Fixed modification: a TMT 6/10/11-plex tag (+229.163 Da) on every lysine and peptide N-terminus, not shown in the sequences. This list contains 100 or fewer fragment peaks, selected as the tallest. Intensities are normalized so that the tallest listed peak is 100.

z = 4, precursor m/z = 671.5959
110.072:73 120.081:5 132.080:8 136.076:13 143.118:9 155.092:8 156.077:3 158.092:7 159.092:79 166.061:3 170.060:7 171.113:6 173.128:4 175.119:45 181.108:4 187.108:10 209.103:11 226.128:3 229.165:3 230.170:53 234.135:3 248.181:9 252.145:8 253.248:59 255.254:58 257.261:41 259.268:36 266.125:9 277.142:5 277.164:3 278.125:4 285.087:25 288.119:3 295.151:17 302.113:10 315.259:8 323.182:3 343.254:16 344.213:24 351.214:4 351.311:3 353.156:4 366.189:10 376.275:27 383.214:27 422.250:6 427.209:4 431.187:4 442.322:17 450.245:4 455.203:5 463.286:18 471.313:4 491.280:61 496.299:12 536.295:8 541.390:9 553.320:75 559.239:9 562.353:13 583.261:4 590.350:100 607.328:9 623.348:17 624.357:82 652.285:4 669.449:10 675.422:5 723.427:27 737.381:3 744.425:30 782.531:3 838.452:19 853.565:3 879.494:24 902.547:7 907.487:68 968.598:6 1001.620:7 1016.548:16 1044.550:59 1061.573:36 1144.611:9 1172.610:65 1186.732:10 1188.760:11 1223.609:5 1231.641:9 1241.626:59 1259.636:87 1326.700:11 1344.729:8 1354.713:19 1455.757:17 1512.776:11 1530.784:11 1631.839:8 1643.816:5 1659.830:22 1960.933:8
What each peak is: y1 = 175.119; y3 = 383.214; y4 = 496.299; y5 = 553.320; y5^2 = 277.164; y6 = 624.357; y7 = 723.427; y8 = 838.452; b1 = 344.213; b2 = 491.280; b3 = 590.350; b5 = 744.425; b6 = 907.487; b7 = 1044.550; b8 = 1172.610; b9 = 1259.636; b11^2 = 737.381; b12 = 1530.784; b13 = 1659.830; b15 = 1960.933; y1-NH3 = 158.092; y2-NH3 = 295.151; y3-NH3 = 366.189; y5-NH3 = 536.295; y6-NH3 = 607.328; b9-H2O = 1241.626; b10-H2O = 1354.713; b11-H2O = 1455.757; b12-H2O = 1512.776; a2 = 463.286; a3 = 562.353; a6 = 879.494; a7 = 1016.548; a8 = 1144.611; a9 = 1231.641; a13 = 1631.839; internal-VA-CO = 143.118; internal-VA = 171.113; internal-AH-CO = 181.108; internal-AH = 209.103; internal-HQ = 266.125; internal-TGE = 288.119; internal-WD = 302.113; internal-HQS = 353.156; internal-PGYH = 455.203; internal-PGYHQ = 583.261; immonium H = 110.072; immonium F = 120.081; immonium Y = 136.076; immonium W = 159.092; intact tag = 230.170
Peptide call: NFVPGYHQSITGEWDVAGIAHR
ID confidence: 99%
Mods: only the fixed ones
Theoretical neutral mass: 2682.3506 Da
Intensity explained: 71%
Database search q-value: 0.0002
Observed mass: 2682.354 Da
Order not shown by the fragments: P4-G5, I10-T11, A20-H21

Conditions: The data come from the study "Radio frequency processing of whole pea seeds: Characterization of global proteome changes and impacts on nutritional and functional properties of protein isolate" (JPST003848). Sample origin: Lathyrus oleraceus subsp. oleraceus. Sample details: material: seed protein isolate. Cleavage enzyme: trypsin. The measurements were made on Q Exactive.